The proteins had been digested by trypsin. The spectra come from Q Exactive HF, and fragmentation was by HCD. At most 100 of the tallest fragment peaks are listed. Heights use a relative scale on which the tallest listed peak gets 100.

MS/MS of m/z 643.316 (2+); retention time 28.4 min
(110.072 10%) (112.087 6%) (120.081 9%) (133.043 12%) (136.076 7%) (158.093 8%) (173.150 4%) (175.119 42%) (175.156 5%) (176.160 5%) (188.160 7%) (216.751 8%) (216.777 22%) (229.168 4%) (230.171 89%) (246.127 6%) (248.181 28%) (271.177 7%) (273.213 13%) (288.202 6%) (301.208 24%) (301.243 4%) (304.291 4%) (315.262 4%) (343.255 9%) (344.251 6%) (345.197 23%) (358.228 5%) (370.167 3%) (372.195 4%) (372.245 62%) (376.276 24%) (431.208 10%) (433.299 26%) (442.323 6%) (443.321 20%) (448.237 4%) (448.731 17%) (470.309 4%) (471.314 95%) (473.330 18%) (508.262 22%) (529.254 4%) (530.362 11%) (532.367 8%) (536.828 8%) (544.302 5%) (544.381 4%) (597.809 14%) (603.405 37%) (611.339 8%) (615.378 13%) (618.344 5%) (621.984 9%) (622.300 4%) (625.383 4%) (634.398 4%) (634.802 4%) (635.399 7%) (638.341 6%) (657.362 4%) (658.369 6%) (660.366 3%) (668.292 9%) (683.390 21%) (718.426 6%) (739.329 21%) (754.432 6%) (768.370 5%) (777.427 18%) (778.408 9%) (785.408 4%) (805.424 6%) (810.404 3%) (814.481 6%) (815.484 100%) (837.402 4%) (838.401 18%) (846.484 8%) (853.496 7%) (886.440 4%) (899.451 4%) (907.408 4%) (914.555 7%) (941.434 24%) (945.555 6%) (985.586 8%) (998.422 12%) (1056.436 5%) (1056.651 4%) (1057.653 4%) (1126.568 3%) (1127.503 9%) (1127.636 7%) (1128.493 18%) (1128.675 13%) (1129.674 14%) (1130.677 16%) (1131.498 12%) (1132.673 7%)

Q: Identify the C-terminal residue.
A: That is arginine (R).

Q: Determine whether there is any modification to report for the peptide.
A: Yes, the peptide bears a TMT 6/10/11-plex tag on the N-terminus, carbamidomethylation on C3 and carbamidomethylation on C6.

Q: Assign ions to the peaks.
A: 175.119 is y1 +R, 288.202 is y2 +L, 448.237 is y3 +C[+57.0215], 618.344 is y5 +AV, 941.434 is y7 +YC[+57.0215], 345.197 is b1 +[+229.1629]-D, 508.262 is b2 +Y, 668.292 is b3 +C[+57.0215], 739.329 is b4 +A, 838.401 is b5 +V, 998.422 is b6 +C[+57.0215], 158.093 is y1-NH3, 271.177 is y2-NH3, 431.208 is y3-NH3, 810.404 is a5, 634.802 is prec-NH3++, 112.087 is Imm-R-NH3, 133.043 is Imm-C(cam), 136.076 is Imm-Y, 230.171 is tag ion

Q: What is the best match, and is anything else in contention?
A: [+229.1629]-DYC[+57.0215]AVC[+57.0215]LR
Confidence: 99%
Likely co-fragmented peptide: [+229.1629]-AAVPDAVGK[+229.1629] [z=2] - 372.245 is b2, 376.276 is y1, 433.299 is y2, 471.314 is b3, 532.367 is y3, 603.405 is y4, 683.390 is b5, 718.426 is y5, 754.432 is b6, 815.484 is y6, 853.496 is b7, 914.555 is y7, 985.586 is y8